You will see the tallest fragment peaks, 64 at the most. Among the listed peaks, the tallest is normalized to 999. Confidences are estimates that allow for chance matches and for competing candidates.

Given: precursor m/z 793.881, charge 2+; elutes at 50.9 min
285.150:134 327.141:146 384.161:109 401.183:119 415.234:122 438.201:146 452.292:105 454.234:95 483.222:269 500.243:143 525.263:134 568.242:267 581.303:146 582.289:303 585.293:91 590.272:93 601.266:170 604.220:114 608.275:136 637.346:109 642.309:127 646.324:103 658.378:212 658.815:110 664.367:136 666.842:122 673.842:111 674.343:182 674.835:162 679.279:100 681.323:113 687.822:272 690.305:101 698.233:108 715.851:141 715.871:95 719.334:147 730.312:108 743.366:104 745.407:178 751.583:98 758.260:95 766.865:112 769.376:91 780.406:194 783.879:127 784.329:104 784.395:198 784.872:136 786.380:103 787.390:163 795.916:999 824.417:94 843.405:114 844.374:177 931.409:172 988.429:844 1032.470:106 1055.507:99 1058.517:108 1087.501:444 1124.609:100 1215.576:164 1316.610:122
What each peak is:
  568.242 y4
  681.323 y5 +I
  844.374 y6 +Y
  931.409 y7 +S
  988.429 y8 +G
  1087.501 y9 +V
  1215.576 y11 +GA
  608.275 y11++
  1316.610 y12 +T
  658.815 y12++
  500.243 b6
  743.366 b9 +VGS
  483.222 b6-NH3
  581.303 b7-H2O
  582.289 b7-NH3
  784.872 p-H2O++
Proposed peptides:
* GVNTGAVGSYIYDRD, probability 0.99
PTMs: none
Formula: C68H103N19O25
Theoretical neutral mass: 1585.7372 Da
Matched intensity: 34%
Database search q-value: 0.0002
Observed mass: 1585.747 Da
Residues whose order the peaks leave open: G1-N3, G5-A6, Y12-D15

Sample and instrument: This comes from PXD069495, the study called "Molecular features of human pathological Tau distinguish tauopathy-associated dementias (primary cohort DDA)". Biological source: Homo sapiens. Conditions of this sample: material: cerebral cortex; clinical group: chronic traumatic encephalopathy; extract: sarkosyl-insoluble fraction. Proteolytic enzyme: trypsin. The spectra were recorded on timsTOF Pro.